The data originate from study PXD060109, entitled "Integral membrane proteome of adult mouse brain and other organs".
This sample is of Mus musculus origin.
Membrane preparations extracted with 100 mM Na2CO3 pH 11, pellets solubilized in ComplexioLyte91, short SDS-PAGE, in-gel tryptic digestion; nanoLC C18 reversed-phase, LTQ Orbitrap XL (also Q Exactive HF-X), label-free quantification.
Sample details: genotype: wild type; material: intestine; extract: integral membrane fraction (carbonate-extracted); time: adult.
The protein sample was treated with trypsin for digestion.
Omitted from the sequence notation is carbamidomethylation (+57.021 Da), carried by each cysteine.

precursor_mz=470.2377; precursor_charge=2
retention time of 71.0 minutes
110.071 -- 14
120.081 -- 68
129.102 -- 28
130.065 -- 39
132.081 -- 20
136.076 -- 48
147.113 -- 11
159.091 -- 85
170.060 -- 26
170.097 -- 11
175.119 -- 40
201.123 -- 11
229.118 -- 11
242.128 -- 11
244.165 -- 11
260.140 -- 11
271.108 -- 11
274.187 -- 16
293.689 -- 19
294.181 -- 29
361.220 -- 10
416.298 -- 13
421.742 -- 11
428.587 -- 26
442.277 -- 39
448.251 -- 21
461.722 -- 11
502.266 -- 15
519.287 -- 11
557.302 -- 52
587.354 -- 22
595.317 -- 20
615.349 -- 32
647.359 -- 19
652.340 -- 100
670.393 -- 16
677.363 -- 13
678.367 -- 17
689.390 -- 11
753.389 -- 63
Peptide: WTGFSSVR
Confidence: 0.99
Chemical formula: C43H62N12O12; Mass error: -0.2 ppm; Cleavages seen: 7 of 7; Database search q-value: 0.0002; Source protein: Lymphocyte antigen 75 (Ly75, Q60767); Taxon: Mus musculus
Fragment ions:
110.071 -- 14 (unassigned)
120.081 -- 68 (imm. F)
129.102 -- 28 (unassigned)
130.065 -- 39 (unassigned)
132.081 -- 20 (unassigned)
136.076 -- 48 (unassigned)
147.113 -- 11 (unassigned)
159.091 -- 85 (imm. W)
170.060 -- 26 (unassigned)
170.097 -- 11 (unassigned)
175.119 -- 40 (y1)
201.123 -- 11 (unassigned)
229.118 -- 11 (unassigned)
242.128 -- 11 (unassigned)
244.165 -- 11 (unassigned)
260.140 -- 11 (a2)
271.108 -- 11 (unassigned)
274.187 -- 16 (y2)
293.689 -- 19 (unassigned)
294.181 -- 29 (unassigned)
361.220 -- 10 (y3)
416.298 -- 13 (unassigned)
421.742 -- 11 (unassigned)
428.587 -- 26 (unassigned)
442.277 -- 39 (unassigned)
448.251 -- 21 (y4)
461.722 -- 11 (p-17^2)
502.266 -- 15 (unassigned)
519.287 -- 11 (unassigned)
557.302 -- 52 (unassigned)
587.354 -- 22 (unassigned)
595.317 -- 20 (y5)
615.349 -- 32 (unassigned)
647.359 -- 19 (unassigned)
652.340 -- 100 (y6)
670.393 -- 16 (unassigned)
677.363 -- 13 (unassigned)
678.367 -- 17 (unassigned)
689.390 -- 11 (unassigned)
753.389 -- 63 (y7)